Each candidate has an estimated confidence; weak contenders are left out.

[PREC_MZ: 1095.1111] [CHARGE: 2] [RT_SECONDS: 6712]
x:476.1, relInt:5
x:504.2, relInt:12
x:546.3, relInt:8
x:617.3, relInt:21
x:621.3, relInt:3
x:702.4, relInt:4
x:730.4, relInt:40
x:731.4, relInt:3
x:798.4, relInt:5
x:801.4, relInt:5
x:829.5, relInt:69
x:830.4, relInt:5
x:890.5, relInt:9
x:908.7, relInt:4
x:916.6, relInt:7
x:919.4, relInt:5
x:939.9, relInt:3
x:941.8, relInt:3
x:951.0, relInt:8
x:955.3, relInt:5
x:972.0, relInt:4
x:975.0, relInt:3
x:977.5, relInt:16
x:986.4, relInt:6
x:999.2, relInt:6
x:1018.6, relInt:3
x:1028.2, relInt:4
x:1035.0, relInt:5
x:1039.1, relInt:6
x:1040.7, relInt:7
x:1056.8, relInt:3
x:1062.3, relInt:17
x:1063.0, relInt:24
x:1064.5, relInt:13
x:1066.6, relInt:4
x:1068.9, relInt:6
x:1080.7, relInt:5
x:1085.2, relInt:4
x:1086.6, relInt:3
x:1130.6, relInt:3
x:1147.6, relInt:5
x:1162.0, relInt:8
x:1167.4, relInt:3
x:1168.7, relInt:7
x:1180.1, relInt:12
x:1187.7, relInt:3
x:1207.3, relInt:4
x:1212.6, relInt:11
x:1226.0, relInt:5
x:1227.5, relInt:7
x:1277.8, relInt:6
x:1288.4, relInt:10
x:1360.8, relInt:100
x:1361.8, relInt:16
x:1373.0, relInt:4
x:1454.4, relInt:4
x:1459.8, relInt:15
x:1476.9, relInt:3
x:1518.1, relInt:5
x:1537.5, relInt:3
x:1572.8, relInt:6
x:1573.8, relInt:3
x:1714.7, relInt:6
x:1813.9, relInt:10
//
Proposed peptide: (+229.16)-NC(+57.02)IIVPNGDNVFAAVK(+229.16)
Probability correct: 99%
Other possibilities: -
Mass error: -0.2 ppm | Matched intensity: 54% | Cleavages seen: 6 of 15 | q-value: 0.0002 | Precursor neutral mass: 2188.208 Da | Residues whose order the peaks leave open: N1-C2, P6-D9, N10-A13, A14-V15
Ions assigned:
504.2 b2
546.3 y3
617.3 b3 or y4
702.4 a4
730.4 b4
731.4 b4+i
801.4 a5
829.5 b5
830.4 b5+i
977.5 y7
1212.6 b9
1360.8 y11
1361.8 y11+i
1459.8 y12
1813.9 b15

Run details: Source organism: Homo sapiens. Conditions of this sample: fraction: 17. Digestion was done with trypsin. Data were collected with CID fragmentation on Orbitrap Fusion Lumos. Fragment tolerance: 0.5 m/z.